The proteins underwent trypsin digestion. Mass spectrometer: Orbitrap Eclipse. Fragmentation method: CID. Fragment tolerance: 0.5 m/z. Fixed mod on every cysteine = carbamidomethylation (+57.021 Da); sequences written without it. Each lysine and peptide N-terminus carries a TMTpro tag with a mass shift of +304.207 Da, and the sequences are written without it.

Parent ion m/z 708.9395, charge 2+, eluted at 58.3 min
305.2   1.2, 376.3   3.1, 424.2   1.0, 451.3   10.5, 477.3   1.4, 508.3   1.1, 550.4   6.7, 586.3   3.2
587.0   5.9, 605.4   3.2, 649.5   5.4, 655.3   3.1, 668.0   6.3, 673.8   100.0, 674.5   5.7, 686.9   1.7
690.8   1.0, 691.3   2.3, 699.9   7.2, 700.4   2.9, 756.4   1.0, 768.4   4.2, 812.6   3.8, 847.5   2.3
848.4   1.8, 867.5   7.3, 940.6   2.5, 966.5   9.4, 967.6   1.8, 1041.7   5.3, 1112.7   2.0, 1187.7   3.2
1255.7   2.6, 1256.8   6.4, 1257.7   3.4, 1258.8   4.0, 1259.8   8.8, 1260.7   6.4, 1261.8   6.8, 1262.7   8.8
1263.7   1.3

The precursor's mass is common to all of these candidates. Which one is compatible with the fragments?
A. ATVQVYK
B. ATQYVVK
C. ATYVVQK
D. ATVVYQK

ATQYVVK, labeled B. Count the b and y ions that match: 6 for A, 12 for B, 6 for C and 6 for D.

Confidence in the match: 0.99
Annotation: [(451.3, "y1"), (966.5, "b6"), (867.5, "b5"), (699.9, "precursor-H2O++"), (550.4, "y2"), (649.5, "y3"), (1041.7, "y6"), (768.4, "b4"), (812.6, "y4"), (605.4, "b3"), (376.3, "b1"), (940.6, "y5"), (967.6, "b6 isotope"), (477.3, "b2")]